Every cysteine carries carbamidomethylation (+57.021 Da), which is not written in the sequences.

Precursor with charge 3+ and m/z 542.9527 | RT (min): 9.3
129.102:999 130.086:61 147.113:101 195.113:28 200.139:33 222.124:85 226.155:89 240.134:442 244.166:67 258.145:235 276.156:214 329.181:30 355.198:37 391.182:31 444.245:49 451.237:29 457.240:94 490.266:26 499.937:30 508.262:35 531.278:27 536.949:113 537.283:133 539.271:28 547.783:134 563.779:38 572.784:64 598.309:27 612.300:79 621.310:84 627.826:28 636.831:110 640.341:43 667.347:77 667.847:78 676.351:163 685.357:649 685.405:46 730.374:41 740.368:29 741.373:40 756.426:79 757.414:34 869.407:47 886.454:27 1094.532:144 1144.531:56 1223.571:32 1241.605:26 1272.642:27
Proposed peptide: EKPKEERPNKDEK
Posterior probability: 99%
Theoretical neutral mass: 1625.8373 Da | Protein match: THO complex subunit 2 (THOC2, Q8NI27) | Location: 1301-1313 | Organism: Homo sapiens | Observed mass: 1625.836 Da | Order not shown by the fragments: P8-K10
What each peak is:
129.102 999 y1-H2O
130.086 61 y1-NH3
147.113 101 y1
195.113 28 n/a
200.139 33 n/a
222.124 85 n/a
226.155 89 KP internal
240.134 442 b2-H2O
244.166 67 n/a
258.145 235 b2
276.156 214 y2
329.181 30 n/a
355.198 37 b3
391.182 31 y3
444.245 49 n/a
451.237 29 n/a
457.240 94 y11^3
490.266 26 n/a
499.937 30 y12^3
508.262 35 y8^2
531.278 27 n/a
536.949 113 p-H2O^3
537.283 133 p-NH3^3
539.271 28 n/a
547.783 134 n/a
563.779 38 y9-H2O^2
572.784 64 y9^2
598.309 27 n/a
612.300 79 n/a
621.310 84 n/a
627.826 28 y10-H2O^2
636.831 110 y10^2
640.341 43 PKEER internal
667.347 77 b11-H2O^2
667.847 78 b11-H2O^2 isotope
676.351 163 b11^2
685.357 649 y11^2
685.405 46 n/a
730.374 41 y6
740.368 29 n/a
741.373 40 b6
756.426 79 n/a
757.414 34 n/a
869.407 47 n/a
886.454 27 n/a
1094.532 144 n/a
1144.531 56 n/a
1223.571 32 n/a
1241.605 26 n/a
1272.642 27 n/a

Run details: The sample was prepared from Homo sapiens. Experimental condition: clinical group: histologically normal; time: adult; material: retina; extract: SDS-PAGE gel protein fractionation; method: gel fractionation, LTQ Orbitrap Elite; fraction: 04. Digestion protease: trypsin. Peptide fragmentation: HCD.